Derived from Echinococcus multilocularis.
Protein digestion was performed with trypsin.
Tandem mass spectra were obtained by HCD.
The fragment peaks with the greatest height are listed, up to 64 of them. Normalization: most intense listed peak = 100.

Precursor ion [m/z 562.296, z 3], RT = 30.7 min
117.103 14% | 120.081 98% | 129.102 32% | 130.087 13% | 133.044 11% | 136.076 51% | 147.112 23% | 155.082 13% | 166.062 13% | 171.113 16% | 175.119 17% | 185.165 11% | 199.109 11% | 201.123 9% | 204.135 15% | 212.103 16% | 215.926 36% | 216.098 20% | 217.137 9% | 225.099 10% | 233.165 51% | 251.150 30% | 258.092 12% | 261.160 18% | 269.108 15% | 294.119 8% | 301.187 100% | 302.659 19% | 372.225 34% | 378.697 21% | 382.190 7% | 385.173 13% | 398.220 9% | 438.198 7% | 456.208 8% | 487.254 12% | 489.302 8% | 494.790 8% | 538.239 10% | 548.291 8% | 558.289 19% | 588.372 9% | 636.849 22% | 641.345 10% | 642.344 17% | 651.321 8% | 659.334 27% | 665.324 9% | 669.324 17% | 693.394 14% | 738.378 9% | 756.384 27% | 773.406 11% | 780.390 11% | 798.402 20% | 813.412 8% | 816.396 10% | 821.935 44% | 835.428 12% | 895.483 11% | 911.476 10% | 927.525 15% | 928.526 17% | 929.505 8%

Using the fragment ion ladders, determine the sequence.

Precursor m/z = 562.296, charge = 3+, neutral mass = 1683.866 Da.

y ions: C-terminus first, starting mass water plus a proton (19.018):
y1 147.112: +128.094 = K
y2 204.135: +57.023 = G
y3 301.187: +97.052 = P
y4 372.225: +71.038 = A
y5 487.254: +115.029 = D
y6 558.289: +71.035 = A
y7 659.334: +101.045 = T
y8 756.384: +97.050 = P
Remaining mass between the last y ion and MH+: 928.49 = an unassigned stretch

b-ion series, N-terminus onward, starting at 1.007 (a proton):
b2 261.160: +260.153 = a gap consistent with F + L/I
b? 642.344: +381.184 = an unassigned stretch
b? 816.396: +174.052 = a gap consistent with S + S

Joining the ladders at b 816.396 and y 756.384: 113.10 = L/I

Result: [260.153][381.184][174.052]LPTADAPGK, incomplete where a mass is shown. I and L are not distinguished.

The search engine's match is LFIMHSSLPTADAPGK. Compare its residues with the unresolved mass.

LF weighs 260.152, for the gap of 260.153.
IMH weighs 381.183, for the gap of 381.184.
SS weighs 174.064, for the gap of 174.052.
Calculated mass 1683.865 Da; observed 1683.866 Da.

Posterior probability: 0.99
Fragment annotation:
m/z 120.081: immonium F
m/z 129.102: y1-H2O+
m/z 130.087: y1-NH3+
m/z 147.112: y1+
m/z 155.082: int PG
m/z 171.113: int PT-CO
m/z 199.109: int PT
m/z 201.123: int SL
m/z 204.135: y2+
m/z 225.099: int HS
m/z 233.165: a2+
m/z 261.160: b2+
m/z 269.108: int MH
m/z 301.187: y3+
m/z 372.225: y4+
m/z 378.697: y8++
m/z 382.190: int IMH
m/z 385.173: int PTAD
m/z 456.208: int PTADA
m/z 487.254: y5+
m/z 558.289: y6+
m/z 642.344: b5+
m/z 659.334: y7+
m/z 738.378: y8-H2O+
m/z 756.384: y8+
m/z 798.402: b7-H2O+
m/z 816.396: b7+
m/z 911.476: b8-H2O+